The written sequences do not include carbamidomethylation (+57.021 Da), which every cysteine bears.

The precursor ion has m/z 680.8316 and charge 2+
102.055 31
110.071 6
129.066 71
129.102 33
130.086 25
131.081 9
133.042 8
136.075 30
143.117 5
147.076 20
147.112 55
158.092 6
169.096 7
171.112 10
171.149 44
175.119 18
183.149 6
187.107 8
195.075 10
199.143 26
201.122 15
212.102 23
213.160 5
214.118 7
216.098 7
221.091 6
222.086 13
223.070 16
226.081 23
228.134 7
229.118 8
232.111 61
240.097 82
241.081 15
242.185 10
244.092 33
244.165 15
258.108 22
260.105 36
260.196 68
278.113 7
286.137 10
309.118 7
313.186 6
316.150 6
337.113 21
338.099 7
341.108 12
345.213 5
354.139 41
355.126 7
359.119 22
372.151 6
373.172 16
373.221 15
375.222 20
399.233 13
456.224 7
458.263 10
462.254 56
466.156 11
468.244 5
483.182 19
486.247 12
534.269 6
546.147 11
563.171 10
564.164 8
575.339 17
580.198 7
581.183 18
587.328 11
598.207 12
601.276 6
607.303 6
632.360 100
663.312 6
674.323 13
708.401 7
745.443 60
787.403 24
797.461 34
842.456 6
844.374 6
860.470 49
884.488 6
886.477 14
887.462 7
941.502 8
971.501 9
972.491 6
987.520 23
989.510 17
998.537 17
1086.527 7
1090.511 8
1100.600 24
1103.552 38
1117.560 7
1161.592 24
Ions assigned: 102.06 a1+, 129.10 y1-H2O+, 130.09 y1-NH3+, 143.12 int. LG-CO, 147.11 y1+, 171.11 int. LG, 201.12 int. LS, 216.10 int. NE-CO, 226.08 int. NE-H2O, 229.12 int. DL, 240.10 b2-H2O+, 241.08 b2-NH3+, 242.19 y2-H2O+, 244.09 int. NE, 258.11 b2+, 260.20 y2+, 286.14 int. DLG, 316.15 int. LSD, 341.11 int. NED-H2O, 354.14 b3-H2O+, 355.13 b3-NH3+, 359.12 int. NED, 372.15 b3+, 373.17 int. GLSD, 373.22 y7++, 375.22 y3+, 462.25 y4+, 483.18 b4-H2O+, 575.34 y5+, 598.21 b5-H2O+, 607.30 y11-H2O++, 632.36 y6+, 745.44 y7+, 842.46 y8-H2O+, 860.47 y8+, 971.50 y9-H2O+, 972.49 y9-NH3+, 989.51 y9+, 1086.53 y10-NH3+, 1103.55 y10+
Proposed peptides: {"EQNEDLGLSDIK": 0.99}
Molecular formula: C56H93N15O24 | Theoretical neutral mass: 1359.6518 Da | Mass error: -2.3 ppm | Explained intensity: 53% | Backbone bonds with an ion: 10 of 11 | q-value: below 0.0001 | Protein: Zinc finger chaperone ZPR1 (ZPR1, P53303) | Measured neutral mass: 1359.649 Da | Residues whose order the peaks leave open: E1-Q2

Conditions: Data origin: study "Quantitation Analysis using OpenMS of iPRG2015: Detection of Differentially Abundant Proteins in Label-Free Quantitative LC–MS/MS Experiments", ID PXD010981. Sample from Saccharomyces cerevisiae. Sample conditions: strain: S288c (ATCC 204508); material: tryptic digest of whole cells with spiked-in protein digests; spike-in mixture: sample 1. The protein sample was treated with trypsin for digestion. The instrument in this experiment was Q Exactive; ions were fragmented by HCD.